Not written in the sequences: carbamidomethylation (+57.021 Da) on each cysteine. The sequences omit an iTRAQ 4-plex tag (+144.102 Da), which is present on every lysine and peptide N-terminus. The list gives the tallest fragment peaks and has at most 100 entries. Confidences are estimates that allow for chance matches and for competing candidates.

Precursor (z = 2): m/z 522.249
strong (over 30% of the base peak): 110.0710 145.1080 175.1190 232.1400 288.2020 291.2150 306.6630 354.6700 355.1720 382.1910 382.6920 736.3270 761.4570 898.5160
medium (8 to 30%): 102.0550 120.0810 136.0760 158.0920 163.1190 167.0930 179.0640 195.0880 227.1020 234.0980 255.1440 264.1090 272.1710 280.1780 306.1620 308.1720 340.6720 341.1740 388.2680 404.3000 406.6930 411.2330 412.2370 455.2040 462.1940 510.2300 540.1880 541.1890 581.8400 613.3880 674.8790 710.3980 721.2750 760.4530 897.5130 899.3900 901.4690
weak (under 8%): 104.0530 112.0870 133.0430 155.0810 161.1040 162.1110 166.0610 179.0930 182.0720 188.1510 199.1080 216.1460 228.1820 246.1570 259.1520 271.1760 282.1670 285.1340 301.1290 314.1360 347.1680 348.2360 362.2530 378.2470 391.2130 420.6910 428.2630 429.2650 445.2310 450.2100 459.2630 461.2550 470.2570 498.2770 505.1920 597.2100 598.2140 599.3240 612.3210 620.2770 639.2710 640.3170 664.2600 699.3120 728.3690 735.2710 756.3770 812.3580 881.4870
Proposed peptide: YPEYDGR 0.98
Formula: C44[13C]3H66N11[15N]O15
Bonds covered: 6 of 6
Measured neutral mass: 1042.483 Da
Order taken from the database: none
Fragment matches: 102.0550 E immonium, 112.0870 R-NH3 immonium, 136.0760 Y immonium, 145.1080 tag ion, 158.0920 y1-NH3, 175.1190 y1, 232.1400 y2, 280.1780 a1, 308.1720 b1, 347.1680 y3, 510.2300 y4, 639.2710 y5, 736.3270 y6, 812.3580 b5

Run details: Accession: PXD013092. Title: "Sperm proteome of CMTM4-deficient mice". Sample origin: Mus musculus. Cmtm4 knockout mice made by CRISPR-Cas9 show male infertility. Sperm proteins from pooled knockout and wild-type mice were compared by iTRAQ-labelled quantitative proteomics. Conditions of this sample: material: sperm; itraq mix: Cmtm4 knockout and wild type. Proteolysis: trypsin. The measurements were made on Q Exactive.